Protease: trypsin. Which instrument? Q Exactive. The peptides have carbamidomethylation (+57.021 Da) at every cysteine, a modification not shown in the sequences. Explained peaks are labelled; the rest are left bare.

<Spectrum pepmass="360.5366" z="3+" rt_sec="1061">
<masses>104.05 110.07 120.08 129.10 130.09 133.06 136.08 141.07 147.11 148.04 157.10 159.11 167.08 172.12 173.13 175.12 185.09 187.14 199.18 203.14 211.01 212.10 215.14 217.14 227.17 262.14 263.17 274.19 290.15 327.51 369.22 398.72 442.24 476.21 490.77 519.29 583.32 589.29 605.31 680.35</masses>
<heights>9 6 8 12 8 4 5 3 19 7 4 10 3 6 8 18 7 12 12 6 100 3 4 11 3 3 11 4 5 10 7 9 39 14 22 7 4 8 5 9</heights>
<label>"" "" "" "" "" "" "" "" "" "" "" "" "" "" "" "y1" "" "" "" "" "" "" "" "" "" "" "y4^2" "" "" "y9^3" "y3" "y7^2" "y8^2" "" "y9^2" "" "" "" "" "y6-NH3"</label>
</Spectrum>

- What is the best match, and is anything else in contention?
  VPSVGDRPPR, probability 99%